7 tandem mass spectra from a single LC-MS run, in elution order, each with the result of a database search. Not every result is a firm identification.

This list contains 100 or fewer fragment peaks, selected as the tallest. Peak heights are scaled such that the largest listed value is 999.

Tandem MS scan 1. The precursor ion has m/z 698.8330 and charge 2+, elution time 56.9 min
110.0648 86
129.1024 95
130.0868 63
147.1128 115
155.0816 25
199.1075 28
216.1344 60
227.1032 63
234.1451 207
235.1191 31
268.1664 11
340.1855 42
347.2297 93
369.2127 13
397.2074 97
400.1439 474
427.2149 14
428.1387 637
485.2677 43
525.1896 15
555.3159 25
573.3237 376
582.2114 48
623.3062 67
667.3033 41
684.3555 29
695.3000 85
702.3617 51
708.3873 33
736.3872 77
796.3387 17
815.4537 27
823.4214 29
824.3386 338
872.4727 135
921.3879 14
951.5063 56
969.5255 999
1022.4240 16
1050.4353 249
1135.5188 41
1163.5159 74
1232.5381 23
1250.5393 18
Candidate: C(pyrocam)FHPGLEPELSK (likely)
Peak annotations: 147.1128 = y1, 234.1451 = y2, 347.2297 = y3, 573.3237 = y5, 702.3617 = y6, 815.4537 = y7, 872.4727 = y8, 969.5255 = y9, 485.2677 = y9^2, 428.1387 = b3, 525.1896 = b4, 582.2114 = b5, 695.3000 = b6, 824.3386 = b7, 921.3879 = b8, 1050.4353 = b9, 1163.5159 = b10, 1250.5393 = b11, 129.1024 = y1-H2O, 130.0868 = y1-NH3, 216.1344 = y2-H2O, 555.3159 = y5-H2O, 684.3555 = y6-H2O, 951.5063 = y9-H2O, 1232.5381 = b11-H2O, 400.1439 = a3, 667.3033 = a6, 1135.5188 = a10, 155.0816 = int(PG), 199.1075 = int(EP-CO), 227.1032 = int(EP), 235.1191 = int(HP), 268.1664 = int(PGL), 340.1855 = int(LEP), 397.2074 = int(PGLE), 623.3062 = int(PGLEPE)

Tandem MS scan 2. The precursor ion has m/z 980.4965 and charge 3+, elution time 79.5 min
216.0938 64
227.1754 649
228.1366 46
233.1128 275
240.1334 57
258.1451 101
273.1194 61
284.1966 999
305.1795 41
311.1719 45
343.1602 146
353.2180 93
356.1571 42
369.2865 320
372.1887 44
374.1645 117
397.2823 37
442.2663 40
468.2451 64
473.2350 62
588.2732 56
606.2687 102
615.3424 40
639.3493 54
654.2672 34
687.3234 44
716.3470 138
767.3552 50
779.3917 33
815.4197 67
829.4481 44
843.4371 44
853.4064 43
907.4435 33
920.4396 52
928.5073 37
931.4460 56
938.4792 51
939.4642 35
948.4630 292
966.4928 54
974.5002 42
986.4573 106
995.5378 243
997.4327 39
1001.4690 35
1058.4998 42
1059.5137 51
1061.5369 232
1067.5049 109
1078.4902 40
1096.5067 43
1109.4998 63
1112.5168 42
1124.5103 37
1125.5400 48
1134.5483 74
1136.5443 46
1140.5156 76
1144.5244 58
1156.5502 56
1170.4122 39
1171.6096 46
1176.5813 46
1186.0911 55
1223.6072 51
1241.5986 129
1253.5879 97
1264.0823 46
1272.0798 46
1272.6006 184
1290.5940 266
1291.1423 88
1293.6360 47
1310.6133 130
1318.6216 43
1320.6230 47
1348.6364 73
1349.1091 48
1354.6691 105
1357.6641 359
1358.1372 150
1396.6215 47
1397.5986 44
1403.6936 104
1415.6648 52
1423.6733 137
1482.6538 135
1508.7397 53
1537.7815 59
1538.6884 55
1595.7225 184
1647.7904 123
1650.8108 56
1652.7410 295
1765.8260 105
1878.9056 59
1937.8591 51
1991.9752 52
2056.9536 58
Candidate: LIGLSANTLGSHEGWINDIKDVTGSQVD (probable)
Modifications: none
Calculated mass: 2938.4672 Da
Error: +0.1 ppm
Protein's organism: Sordaria macrospora
Peak annotations: 233.1128 = y2, 606.2687 = y6, 948.4630 = y9, 1061.5369 = y10, 1176.5813 = y11, 1290.5940 = y12, 1403.6936 = y13, 2056.9536 = y19, 1272.0798 = y24^2, 227.1754 = b2, 284.1966 = b3, 397.2823 = b4, 1878.9056 = b18, 343.1602 = y3-H2O, 588.2732 = y6-H2O, 687.3234 = y7-H2O, 931.4460 = y9-NH3, 1272.6006 = y12-H2O, 1348.6364 = y26-NH3^2, 369.2865 = a4, 974.5002 = precursor-H2O^3, 240.1334 = int(GLS-H2O), 258.1451 = int(GLS), 273.1194 = int(SAN), 372.1887 = int(GSQV), 374.1645 = int(SANT)

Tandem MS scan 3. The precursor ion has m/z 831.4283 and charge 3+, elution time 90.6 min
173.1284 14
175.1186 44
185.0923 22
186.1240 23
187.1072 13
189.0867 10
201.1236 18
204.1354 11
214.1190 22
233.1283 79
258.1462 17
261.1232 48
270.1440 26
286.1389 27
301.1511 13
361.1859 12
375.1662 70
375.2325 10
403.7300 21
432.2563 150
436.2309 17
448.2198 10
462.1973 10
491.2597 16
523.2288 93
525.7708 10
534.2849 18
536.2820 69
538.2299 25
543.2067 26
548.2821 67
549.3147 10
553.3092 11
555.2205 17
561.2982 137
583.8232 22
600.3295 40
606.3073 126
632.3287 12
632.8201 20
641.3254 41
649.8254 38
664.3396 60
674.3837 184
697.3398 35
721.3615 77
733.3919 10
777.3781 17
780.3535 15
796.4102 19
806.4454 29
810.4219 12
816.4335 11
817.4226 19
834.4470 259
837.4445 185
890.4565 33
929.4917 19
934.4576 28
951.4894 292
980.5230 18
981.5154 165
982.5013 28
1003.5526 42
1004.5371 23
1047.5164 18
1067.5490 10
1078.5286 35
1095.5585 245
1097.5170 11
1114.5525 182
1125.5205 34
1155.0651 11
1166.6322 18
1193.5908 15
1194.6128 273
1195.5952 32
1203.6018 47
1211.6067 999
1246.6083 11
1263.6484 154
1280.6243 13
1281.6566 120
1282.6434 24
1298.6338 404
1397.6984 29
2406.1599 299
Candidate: N(deam)GLLHQGIFNVSPYNYLEGSIR (probable)
Modifications: deamidation on N1
Calculated mass: 2491.2496 Da
Error: +5.4 ppm
Protein's organism: Sordaria macrospora
Peak annotations: 175.1186 = y1, 375.2325 = y3, 432.2563 = y4, 561.2982 = y5, 674.3837 = y6, 837.4445 = y7, 951.4894 = y8, 1114.5525 = y9, 1211.6067 = y10, 606.3073 = y10^2, 1298.6338 = y11, 649.8254 = y11^2, 1397.6984 = y12, 1047.5164 = y18^2, 286.1389 = b3, 536.2820 = b5, 664.3396 = b6, 721.3615 = b7, 361.1859 = b7^2, 834.4470 = b8, 981.5154 = b9, 491.2597 = b9^2, 1095.5585 = b10, 548.2821 = b10^2, 1194.6128 = b11, 1281.6566 = b12, 641.3254 = b12^2, 934.4576 = y8-NH3, 1097.5170 = y9-NH3, 1193.5908 = y10-H2O, 1280.6243 = y11-H2O, 816.4335 = b8-H2O, 817.4226 = b8-NH3, 1078.5286 = b10-NH3, 1263.6484 = b12-H2O, 632.3287 = b12-H2O^2, 632.8201 = b12-NH3^2, 258.1462 = a3, 806.4454 = a8, 1166.6322 = a11, 173.1284 = int(SI-CO), 185.0923 = int(SP), 186.1240 = int(NV-CO), 187.1072 = int(VS), 201.1236 = int(SI), 214.1190 = int(NV), 233.1283 = int(PY-CO), 261.1232 = int(PY), 301.1511 = int(NVS), 375.1662 = int(PYN), 436.2309 = int(LHQG), 448.2198 = int(FNVS), 462.1973 = int(SPYN), 538.2299 = int(PYNY), 780.3535 = int(PYNYLE)

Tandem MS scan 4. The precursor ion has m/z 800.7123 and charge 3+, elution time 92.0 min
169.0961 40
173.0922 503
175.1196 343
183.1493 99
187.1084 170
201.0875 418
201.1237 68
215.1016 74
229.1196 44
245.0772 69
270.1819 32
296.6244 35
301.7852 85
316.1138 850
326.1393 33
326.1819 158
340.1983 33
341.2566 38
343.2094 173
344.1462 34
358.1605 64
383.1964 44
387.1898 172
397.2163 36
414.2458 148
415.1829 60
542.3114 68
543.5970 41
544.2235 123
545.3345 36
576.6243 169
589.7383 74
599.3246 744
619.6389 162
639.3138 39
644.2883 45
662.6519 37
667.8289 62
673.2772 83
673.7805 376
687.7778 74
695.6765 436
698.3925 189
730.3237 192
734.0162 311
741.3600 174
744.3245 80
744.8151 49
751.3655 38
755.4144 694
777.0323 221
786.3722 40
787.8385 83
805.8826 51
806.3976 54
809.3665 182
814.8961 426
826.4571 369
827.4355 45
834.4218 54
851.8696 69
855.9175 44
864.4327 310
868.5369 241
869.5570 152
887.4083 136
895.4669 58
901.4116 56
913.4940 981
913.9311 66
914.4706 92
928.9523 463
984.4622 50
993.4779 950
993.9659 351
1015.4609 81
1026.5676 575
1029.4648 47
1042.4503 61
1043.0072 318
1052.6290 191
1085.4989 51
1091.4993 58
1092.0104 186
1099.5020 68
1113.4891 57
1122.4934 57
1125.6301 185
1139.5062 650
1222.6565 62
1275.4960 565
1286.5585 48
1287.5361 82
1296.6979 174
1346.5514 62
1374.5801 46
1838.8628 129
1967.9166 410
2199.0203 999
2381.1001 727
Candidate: unidentified

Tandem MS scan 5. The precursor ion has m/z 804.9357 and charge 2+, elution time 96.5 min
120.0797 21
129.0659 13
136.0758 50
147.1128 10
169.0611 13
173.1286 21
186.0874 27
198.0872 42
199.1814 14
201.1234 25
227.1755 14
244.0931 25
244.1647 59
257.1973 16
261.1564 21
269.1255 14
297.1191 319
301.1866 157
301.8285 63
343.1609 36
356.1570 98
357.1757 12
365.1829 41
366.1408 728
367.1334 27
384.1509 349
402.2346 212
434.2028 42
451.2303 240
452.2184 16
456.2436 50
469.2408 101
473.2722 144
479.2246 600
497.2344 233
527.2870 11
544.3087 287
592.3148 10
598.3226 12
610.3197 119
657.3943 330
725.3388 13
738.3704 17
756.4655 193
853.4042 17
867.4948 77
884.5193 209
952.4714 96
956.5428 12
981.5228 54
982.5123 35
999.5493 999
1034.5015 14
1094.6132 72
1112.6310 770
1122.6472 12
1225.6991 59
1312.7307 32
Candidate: (pyro)-EGQSLIDQVIAATGPK (likely)
Peak annotations: 147.1128 = y1, 244.1647 = y2, 301.1866 = y3, 402.2346 = y4, 473.2722 = y5, 544.3087 = y6, 657.3943 = y7, 756.4655 = y8, 884.5193 = y9, 999.5493 = y10, 1112.6310 = y11, 169.0611 = b2, 297.1191 = b3, 384.1509 = b4, 497.2344 = b5, 610.3197 = b6, 725.3388 = b7, 853.4042 = b8, 952.4714 = b9, 456.2436 = y5-NH3, 527.2870 = y6-NH3, 867.4948 = y9-NH3, 982.5123 = y10-NH3, 1094.6132 = y11-H2O, 366.1408 = b4-H2O, 479.2246 = b5-H2O, 269.1255 = a3, 356.1570 = a4, 469.2408 = a5, 173.1286 = int(SL-CO), 186.0874 = int(GQ), 199.1814 = int(LI-CO), 201.1234 = int(SL), 227.1755 = int(LI), 244.0931 = int(DQ), 343.1609 = int(DQV), 357.1757 = int(IDQ)

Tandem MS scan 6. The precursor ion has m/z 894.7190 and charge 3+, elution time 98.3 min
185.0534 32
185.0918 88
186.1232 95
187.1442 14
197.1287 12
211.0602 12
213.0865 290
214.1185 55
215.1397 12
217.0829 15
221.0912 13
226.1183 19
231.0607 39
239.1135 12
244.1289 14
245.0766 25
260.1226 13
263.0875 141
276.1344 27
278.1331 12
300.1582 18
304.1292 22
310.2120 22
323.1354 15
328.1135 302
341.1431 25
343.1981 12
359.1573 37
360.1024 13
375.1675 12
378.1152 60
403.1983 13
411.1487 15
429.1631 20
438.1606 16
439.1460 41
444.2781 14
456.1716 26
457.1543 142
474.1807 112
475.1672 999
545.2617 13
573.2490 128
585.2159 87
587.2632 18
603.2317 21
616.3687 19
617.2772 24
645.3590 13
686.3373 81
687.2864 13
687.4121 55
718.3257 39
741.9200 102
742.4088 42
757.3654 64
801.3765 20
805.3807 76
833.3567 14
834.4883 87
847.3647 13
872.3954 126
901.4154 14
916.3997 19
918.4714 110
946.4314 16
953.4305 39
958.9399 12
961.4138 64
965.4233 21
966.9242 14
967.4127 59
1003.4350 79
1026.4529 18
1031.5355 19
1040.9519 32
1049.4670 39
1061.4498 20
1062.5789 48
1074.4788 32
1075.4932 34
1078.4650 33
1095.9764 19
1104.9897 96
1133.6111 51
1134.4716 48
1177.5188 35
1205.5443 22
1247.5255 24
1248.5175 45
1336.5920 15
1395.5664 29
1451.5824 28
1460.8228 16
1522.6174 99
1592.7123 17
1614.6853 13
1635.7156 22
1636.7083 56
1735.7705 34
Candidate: N(deam)DKDVLADMMLNETHGFFQPDDE (confident)
Modifications: deamidation on N1
Calculated mass: 2681.1261 Da
Error: +3.4 ppm
Protein's organism: Sordaria macrospora
Peak annotations: 263.0875 = y2, 378.1152 = y3, 475.1672 = y4, 603.2317 = y5, 1104.9897 = y19^2, 231.0607 = b2, 359.1573 = b3, 474.1807 = b4, 573.2490 = b5, 686.3373 = b6, 757.3654 = b7, 872.3954 = b8, 1003.4350 = b9, 1134.4716 = b10, 966.9242 = b17^2, 245.0766 = y2-H2O, 360.1024 = y3-H2O, 585.2159 = y5-H2O, 341.1431 = b3-H2O, 456.1716 = b4-H2O, 457.1543 = b4-NH3, 1095.9764 = b19-NH3^2, 185.0918 = int(PD-CO), 213.0865 = int(PD), 226.1183 = int(QP), 239.1135 = int(TH), 244.1289 = int(DK), 276.1344 = int(FQ), 328.1135 = int(PDD), 343.1981 = int(KDV)

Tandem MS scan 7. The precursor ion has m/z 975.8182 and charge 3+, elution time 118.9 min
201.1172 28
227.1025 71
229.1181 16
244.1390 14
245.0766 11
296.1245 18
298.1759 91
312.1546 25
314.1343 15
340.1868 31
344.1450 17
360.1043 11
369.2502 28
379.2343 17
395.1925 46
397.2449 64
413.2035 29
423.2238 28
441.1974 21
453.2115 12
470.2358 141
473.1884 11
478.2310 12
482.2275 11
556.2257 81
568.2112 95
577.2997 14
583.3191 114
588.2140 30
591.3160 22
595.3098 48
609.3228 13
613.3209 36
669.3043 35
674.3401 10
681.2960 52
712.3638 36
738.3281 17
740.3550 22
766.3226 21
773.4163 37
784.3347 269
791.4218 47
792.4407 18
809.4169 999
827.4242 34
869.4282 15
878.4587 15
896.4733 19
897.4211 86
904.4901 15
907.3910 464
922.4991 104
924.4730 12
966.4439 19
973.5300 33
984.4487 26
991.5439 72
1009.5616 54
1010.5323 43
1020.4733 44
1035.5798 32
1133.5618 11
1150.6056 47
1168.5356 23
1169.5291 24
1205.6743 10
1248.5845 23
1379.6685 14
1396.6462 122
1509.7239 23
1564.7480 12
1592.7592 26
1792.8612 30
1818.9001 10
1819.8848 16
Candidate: SLPVPESVSLPVDEDLDLLPELPES(ph)R (confident)
Modifications: phosphorylation on S25
Calculated mass: 2924.4308 Da
Error: +0.7 ppm
Protein's organism: Sordaria macrospora
Peak annotations: 568.2112 = y4, 681.2960 = y5, 907.3910 = y7, 1020.4733 = y8, 1133.5618 = y9, 1248.5845 = y10, 298.1759 = b3, 397.2449 = b4, 896.4733 = b9, 1009.5616 = b10, 1205.6743 = b12, 244.1390 = y2-H3PO4, 470.2358 = y4-H3PO4, 583.3191 = y5-H3PO4, 712.3638 = y6-H3PO4, 809.4169 = y7-H3PO4, 922.4991 = y8-H3PO4, 1035.5798 = y9-H3PO4, 1150.6056 = y10-H3PO4, 1818.9001 = y16-H3PO4, 379.2343 = b4-H2O, 791.4218 = b8-H2O, 878.4587 = b9-H2O, 991.5439 = b10-H2O, 369.2502 = a4, 227.1025 = int(PE), 229.1181 = int(DL), 245.0766 = int(DE), 296.1245 = int(PES-H2O), 312.1546 = int(PVD), 314.1343 = int(PES), 340.1868 = int(LPE), 344.1450 = int(VDE), 360.1043 = int(DED), 413.2035 = int(VPES), 423.2238 = int(PVPE), 441.1974 = int(PVDE), 473.1884 = int(DEDL), 556.2257 = int(PVDED), 609.3228 = int(PVPESV), 613.3209 = int(PESVSL), 669.3043 = int(PVDEDL)

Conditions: The sample was obtained from Sordaria macrospora. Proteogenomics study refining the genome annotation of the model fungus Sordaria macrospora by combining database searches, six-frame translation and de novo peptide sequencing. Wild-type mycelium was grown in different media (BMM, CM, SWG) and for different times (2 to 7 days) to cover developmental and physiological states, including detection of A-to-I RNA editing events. Sample details: strain: R19027 (wild type); genotype: wild type; genome: PRJNA391581; material: mycelium; time: 7 days; medium: BMM liquid medium; method: trypsin digestion, pH 8. The sample was digested using trypsin.